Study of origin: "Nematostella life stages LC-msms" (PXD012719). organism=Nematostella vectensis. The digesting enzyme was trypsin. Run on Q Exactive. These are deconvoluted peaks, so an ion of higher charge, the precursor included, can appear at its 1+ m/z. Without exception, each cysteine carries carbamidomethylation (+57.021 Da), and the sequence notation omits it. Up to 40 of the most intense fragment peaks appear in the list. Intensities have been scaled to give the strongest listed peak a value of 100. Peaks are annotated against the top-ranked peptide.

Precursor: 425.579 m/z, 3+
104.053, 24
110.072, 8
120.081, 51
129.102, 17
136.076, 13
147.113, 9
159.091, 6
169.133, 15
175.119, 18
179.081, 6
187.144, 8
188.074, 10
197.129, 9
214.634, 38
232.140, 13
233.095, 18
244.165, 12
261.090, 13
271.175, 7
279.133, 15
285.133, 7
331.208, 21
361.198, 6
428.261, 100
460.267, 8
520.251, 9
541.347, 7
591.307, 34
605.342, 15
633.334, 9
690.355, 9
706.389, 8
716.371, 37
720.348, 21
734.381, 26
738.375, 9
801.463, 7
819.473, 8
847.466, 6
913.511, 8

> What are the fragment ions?
175.119 = y1 +R; 232.140 = y2 +G; 331.208 = y3 +V; 428.261 = y4 +P; 214.634 = y4^2; 541.347 = y5 +L; 271.175 = y5^2; 520.251 = b4; 633.334 = b5 +L; 734.381 = b6 +T; 847.466 = b7 +L; 716.371 = b6-H2O; 605.342 = a5; 706.389 = a6; 819.473 = a7; 169.133 = PV-CO internal; 197.129 = PV internal; 120.081 = Imm-F

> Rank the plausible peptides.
{"FRDTLTLPVGR": "very high, 99%"}